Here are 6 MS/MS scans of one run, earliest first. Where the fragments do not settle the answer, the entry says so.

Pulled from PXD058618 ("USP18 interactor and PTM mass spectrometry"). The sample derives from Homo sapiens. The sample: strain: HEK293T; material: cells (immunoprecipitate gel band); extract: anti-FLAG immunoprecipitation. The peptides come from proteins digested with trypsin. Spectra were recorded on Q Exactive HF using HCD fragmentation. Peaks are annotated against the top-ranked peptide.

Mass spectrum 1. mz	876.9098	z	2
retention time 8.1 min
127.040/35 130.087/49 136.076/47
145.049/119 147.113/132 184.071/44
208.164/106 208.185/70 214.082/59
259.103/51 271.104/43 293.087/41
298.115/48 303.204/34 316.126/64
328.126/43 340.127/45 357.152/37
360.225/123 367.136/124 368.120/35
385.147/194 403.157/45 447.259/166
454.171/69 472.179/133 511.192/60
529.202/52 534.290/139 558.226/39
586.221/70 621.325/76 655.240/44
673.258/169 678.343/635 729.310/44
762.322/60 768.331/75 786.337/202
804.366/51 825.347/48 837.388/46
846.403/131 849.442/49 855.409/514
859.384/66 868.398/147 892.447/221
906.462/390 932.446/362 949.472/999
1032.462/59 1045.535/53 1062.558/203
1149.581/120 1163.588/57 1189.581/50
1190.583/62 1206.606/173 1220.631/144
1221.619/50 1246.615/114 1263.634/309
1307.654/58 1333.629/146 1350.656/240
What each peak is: nothing assigned
Shortlist: no confident match

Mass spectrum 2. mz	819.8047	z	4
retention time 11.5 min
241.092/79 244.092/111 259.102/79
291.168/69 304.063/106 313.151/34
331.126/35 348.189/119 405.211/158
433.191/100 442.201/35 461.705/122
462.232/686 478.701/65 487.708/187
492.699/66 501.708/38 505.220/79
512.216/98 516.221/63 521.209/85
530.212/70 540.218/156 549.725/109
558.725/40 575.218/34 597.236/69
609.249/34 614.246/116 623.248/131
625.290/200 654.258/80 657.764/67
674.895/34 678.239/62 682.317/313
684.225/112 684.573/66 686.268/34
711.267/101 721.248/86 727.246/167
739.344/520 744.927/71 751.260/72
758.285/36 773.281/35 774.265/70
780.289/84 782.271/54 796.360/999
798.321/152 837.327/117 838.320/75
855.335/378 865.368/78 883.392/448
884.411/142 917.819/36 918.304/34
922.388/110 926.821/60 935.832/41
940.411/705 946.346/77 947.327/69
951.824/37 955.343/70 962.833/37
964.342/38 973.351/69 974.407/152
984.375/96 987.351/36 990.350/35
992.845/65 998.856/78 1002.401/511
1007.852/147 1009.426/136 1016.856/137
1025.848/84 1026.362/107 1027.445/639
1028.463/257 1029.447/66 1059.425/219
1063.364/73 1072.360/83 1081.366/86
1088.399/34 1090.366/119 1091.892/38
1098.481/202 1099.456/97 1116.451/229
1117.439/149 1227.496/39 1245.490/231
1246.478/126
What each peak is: nothing assigned
Shortlist: unassigned

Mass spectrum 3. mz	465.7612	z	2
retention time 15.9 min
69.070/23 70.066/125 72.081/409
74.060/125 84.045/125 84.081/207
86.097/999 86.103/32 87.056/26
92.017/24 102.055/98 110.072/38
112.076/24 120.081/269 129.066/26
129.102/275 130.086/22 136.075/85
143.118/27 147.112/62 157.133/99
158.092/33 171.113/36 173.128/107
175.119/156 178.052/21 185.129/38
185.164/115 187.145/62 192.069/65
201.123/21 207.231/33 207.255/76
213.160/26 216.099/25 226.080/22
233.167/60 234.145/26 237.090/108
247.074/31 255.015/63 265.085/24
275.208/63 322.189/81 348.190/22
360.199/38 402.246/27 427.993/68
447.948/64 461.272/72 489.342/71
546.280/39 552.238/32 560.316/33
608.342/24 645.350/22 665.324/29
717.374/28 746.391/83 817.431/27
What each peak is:
175.119	y1 +R
546.280	y4 +NWA
645.350	y5 +V
746.391	y6 +T
817.431	y7 +A
185.129	b2 +LA
158.092	y1-NH3
157.133	a2
72.081	V immonium
74.060	T immonium
86.097	L/I immonium
87.056	N immonium
Shortlist:
- LATVNWAR: 0.70

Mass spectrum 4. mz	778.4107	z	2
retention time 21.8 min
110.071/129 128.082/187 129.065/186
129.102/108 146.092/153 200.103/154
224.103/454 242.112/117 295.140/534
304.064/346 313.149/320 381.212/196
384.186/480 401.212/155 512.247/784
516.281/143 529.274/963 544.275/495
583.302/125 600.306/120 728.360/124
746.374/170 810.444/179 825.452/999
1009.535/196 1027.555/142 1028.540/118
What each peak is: nothing assigned
Shortlist: no reliable match

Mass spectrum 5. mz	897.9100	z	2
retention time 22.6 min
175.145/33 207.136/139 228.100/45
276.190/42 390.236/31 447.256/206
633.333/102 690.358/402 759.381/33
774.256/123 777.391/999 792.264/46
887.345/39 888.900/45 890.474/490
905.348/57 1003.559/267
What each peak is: nothing assigned
Shortlist: no reliable match

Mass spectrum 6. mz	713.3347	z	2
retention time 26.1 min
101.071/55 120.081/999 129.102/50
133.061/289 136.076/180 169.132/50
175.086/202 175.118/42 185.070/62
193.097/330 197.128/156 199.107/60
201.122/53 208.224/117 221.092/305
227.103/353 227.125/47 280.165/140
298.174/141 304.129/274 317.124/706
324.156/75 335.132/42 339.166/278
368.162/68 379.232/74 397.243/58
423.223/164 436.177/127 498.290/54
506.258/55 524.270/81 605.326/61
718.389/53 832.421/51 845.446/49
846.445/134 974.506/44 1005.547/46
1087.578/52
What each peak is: nothing assigned
Shortlist: no confident match